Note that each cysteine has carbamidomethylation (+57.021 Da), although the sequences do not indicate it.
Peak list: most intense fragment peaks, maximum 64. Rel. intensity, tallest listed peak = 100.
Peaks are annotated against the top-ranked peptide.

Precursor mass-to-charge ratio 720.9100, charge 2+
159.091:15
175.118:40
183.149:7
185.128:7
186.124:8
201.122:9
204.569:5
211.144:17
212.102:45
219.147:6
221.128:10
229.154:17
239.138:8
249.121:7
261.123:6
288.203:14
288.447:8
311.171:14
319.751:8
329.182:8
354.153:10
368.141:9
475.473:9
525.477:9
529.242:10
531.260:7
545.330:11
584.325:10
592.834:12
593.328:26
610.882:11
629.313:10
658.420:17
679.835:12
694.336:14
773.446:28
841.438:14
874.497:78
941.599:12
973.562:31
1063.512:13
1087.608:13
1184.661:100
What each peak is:
m/z 1184.66: y11
m/z 874.50: y8
m/z 212.10: internal PN
m/z 175.12: y1
m/z 973.56: y9
m/z 773.45: y7
m/z 658.42: y6
m/z 229.15: a2
m/z 311.17: internal PNV
m/z 1087.61: y10
m/z 592.83: y11++
m/z 584.33: y11-NH3++
m/z 201.12: internal VT
m/z 239.14: b2-H2O
m/z 185.13: internal IA
Rank 1: (+42.01)-LTPNVTDIVSIAR, probability 0.99
Modifications: acetylation on the N-terminus
Theoretical neutral mass: 1439.7984 Da
Share of listed intensity explained: 59%
Protein match: Dihydropyrimidine dehydrogenase [NADP(+)] (DPYD, Q12882)
Residues: 710-722
Protein's organism: Homo sapiens
Neutral mass: 1439.805 Da
Residues whose order the peaks leave open: L1-T2, I8-A12

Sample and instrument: Sample: Homo sapiens. The sample: material: monocyte culture supernatant (secretome); method: SDS-PAGE in-gel digest, nanoLC-MS/MS Q Exactive HCD, label-free. Proteolysis: trypsin. The fragmentation method was HCD.